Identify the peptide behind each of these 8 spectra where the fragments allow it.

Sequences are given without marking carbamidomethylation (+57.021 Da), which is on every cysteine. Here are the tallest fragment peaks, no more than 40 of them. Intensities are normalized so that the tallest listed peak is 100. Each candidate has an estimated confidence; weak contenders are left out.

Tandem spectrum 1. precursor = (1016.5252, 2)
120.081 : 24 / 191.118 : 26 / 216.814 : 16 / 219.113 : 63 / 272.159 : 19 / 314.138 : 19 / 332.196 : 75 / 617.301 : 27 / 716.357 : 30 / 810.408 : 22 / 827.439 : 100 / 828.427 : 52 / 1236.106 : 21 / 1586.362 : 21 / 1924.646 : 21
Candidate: AFLASPEYVNLPINGNGKQ
Estimated probability: 0.90
Runners-up: none close
Fragment matches: 120.081 (F immonium), 191.118 (a2), 219.113 (b2), 272.159 (internal LAS), 332.196 (b3), 617.301 (y6), 716.357 (b7), 810.408 (y8-NH3), 827.439 (y8)

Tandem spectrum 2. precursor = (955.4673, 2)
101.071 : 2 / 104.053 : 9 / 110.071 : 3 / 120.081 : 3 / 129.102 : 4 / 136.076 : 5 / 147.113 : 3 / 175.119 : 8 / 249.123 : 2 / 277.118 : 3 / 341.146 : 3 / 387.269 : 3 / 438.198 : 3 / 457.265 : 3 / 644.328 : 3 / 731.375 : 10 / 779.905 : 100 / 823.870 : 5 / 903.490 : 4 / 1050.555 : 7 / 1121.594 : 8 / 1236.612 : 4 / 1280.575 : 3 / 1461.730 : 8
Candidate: YGMPPQDAFTTQWLVR
Estimated probability: 0.90
Runners-up: none close
Fragment matches: 101.071 (Q immonium), 104.053 (M immonium), 120.081 (F immonium), 136.076 (Y immonium), 175.119 (y1), 249.123 (internal FT), 387.269 (y3), 731.375 (y12 2+), 779.905 (y13 2+), 903.490 (y7), 1050.555 (y8), 1121.594 (y9), 1236.612 (y10), 1461.730 (y12)

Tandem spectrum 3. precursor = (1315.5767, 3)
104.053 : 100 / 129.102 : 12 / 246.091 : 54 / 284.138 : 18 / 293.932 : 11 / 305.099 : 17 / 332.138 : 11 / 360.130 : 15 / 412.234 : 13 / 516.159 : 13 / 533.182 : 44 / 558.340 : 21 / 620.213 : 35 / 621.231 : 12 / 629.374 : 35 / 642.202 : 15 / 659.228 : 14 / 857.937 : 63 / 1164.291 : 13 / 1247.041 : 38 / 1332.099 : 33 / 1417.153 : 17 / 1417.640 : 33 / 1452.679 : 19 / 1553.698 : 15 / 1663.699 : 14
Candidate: (ac)-MMNNSGYSDAGLGLGDETDEMPSTEKDLAEDAPWKK
Estimated probability: 0.60
Runners-up: none close
Fragment matches: 104.053 (M immonium), 129.102 (y1-H2O), 246.091 (internal MN), 284.138 (internal PW), 305.099 (b2), 360.130 (internal MNN), 412.234 (internal PWK), 516.159 (b4-NH3), 533.182 (b4), 558.340 (y4), 620.213 (b5), 629.374 (y5), 659.228 (b6-H2O), 857.937 (y15 2+)

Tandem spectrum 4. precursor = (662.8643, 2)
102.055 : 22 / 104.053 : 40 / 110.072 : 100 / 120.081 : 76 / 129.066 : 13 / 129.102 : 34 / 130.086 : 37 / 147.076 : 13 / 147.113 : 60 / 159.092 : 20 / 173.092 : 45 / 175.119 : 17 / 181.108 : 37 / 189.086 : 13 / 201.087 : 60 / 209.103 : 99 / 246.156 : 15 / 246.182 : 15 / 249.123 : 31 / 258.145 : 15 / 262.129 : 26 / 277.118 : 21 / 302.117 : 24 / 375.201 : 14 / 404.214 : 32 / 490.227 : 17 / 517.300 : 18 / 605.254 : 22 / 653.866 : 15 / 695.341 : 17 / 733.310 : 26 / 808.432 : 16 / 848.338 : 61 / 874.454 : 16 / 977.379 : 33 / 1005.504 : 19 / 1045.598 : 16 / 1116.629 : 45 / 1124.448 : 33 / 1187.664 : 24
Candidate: HAASTVQILGAEK
Estimated probability: 0.99
Runners-up: none close
Fragment matches: 102.055 (E immonium), 110.072 (H immonium), 129.066 (internal GA), 129.102 (y1-H2O), 130.086 (y1-NH3), 147.113 (y1), 173.092 (internal AE-CO), 181.108 (a2), 189.086 (internal ST), 201.087 (internal AE), 209.103 (b2), 258.145 (y2-H2O), 262.129 (b3-H2O), 404.214 (y4), 517.300 (y5), 653.866 (parent-H2O 2+), 695.341 (b7), 808.432 (b8), 1045.598 (y10), 1116.629 (y11), 1187.664 (y12)

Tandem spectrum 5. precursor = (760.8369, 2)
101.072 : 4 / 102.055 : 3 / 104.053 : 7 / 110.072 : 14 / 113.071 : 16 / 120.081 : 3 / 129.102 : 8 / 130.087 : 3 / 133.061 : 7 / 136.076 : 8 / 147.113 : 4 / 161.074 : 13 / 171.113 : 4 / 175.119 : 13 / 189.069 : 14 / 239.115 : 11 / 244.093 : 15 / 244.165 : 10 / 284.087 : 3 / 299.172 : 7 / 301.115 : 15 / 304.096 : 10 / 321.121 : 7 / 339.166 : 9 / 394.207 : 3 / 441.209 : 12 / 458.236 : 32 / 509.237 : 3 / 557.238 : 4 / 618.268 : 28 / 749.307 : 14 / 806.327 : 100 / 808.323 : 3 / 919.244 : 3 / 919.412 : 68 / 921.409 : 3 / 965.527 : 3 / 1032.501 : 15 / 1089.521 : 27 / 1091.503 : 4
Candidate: GMDQGLLGMCPGER
Estimated probability: 0.99
Runners-up: none close
Fragment matches: 101.072 (Q immonium), 102.055 (E immonium), 104.053 (M immonium), 161.074 (a2), 171.113 (internal GL), 175.119 (y1), 189.069 (b2), 244.093 (internal DQ), 299.172 (internal QGL), 301.115 (internal DQG), 304.096 (b3), 441.209 (y4-NH3), 458.236 (y4), 618.268 (y5), 749.307 (y6), 806.327 (y7), 919.412 (y8), 1032.501 (y9), 1089.521 (y10)

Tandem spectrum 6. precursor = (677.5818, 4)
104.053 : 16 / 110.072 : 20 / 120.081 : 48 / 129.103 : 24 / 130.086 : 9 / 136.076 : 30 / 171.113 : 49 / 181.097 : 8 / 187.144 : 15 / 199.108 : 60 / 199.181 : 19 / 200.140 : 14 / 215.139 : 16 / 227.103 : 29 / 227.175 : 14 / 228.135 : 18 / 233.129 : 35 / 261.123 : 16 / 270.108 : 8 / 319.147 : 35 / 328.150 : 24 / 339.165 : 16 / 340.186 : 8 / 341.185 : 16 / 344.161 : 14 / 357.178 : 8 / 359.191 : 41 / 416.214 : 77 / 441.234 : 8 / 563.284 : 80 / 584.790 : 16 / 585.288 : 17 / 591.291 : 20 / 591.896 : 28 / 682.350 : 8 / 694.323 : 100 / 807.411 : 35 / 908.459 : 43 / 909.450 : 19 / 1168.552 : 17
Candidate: TPELNLDQFHDKTPYTIMFGPDK
Estimated probability: 0.90
Runners-up: none close
Fragment matches: 104.053 (M immonium), 110.072 (H immonium), 120.081 (F immonium), 129.103 (y1-H2O), 130.086 (y1-NH3), 136.076 (Y immonium), 171.113 (a2), 181.097 (b2-H2O), 187.144 (internal TI-CO), 199.108 (b2), 200.140 (internal LN-CO), 215.139 (internal TI), 227.103 (internal PE), 228.135 (internal LN), 233.129 (internal PY-CO), 261.123 (internal PY), 270.108 (internal GPD), 328.150 (b3), 339.165 (internal ELN-H2O), 340.186 (internal PEL), 341.185 (y3-H2O), 357.178 (internal ELN), 359.191 (y3), 416.214 (y4), 441.234 (b4), 563.284 (y5), 584.790 (y10 2+), 585.288 (y10 2+ M+1), 694.323 (y6), 807.411 (y7), 908.459 (y8)

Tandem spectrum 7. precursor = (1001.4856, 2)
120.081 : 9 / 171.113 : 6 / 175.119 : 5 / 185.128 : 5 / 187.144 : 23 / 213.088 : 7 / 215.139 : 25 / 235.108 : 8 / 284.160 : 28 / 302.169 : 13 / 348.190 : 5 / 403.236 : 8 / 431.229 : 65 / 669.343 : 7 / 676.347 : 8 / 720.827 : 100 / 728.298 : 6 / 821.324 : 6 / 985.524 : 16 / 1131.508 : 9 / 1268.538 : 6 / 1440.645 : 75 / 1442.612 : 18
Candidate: TISFIPPDGEFELMSYR
Estimated probability: 0.90
Runners-up: none close
Fragment matches: 120.081 (F immonium), 175.119 (y1), 187.144 (a2), 213.088 (internal PD), 215.139 (b2), 235.108 (internal SF), 284.160 (b3-H2O), 302.169 (b3), 348.190 (internal ISF), 431.229 (b4-H2O), 669.343 (y5), 720.827 (y12 2+), 1131.508 (y9), 1440.645 (y12)

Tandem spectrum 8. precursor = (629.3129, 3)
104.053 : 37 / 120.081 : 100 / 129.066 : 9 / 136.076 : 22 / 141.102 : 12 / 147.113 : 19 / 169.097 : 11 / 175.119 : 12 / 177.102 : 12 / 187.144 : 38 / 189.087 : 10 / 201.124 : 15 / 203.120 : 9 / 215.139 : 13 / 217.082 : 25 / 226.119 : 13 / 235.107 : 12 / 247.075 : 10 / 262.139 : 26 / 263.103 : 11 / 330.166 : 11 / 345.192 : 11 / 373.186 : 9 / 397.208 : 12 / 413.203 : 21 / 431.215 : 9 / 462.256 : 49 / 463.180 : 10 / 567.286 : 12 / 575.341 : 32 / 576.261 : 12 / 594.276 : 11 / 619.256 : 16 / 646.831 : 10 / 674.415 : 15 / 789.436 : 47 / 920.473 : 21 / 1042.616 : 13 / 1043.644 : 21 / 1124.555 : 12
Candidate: TDITYPAGFMDVISIDK
Estimated probability: 0.99
Runners-up: none close
Fragment matches: 104.053 (M immonium), 120.081 (F immonium), 129.066 (internal AG), 136.076 (Y immonium), 141.102 (internal PA-CO), 147.113 (y1), 169.097 (internal PA), 187.144 (internal IT-CO), 189.087 (a2), 201.124 (internal IS), 215.139 (internal IT), 217.082 (b2), 226.119 (internal PAG), 247.075 (internal MD), 262.139 (y2), 330.166 (b3), 373.186 (internal PAGF), 413.203 (b4-H2O), 431.215 (b4), 462.256 (y4), 575.341 (y5), 576.261 (b5-H2O), 594.276 (b5), 619.256 (internal PAGFMD), 646.831 (y12 2+), 789.436 (y7), 920.473 (y8), 1124.555 (y10)

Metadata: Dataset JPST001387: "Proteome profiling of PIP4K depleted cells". Species sampled: Homo sapiens. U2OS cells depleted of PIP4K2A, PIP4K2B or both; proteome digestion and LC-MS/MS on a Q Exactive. The proteins were cleaved with trypsin. Instrument for these spectra: Q Exactive.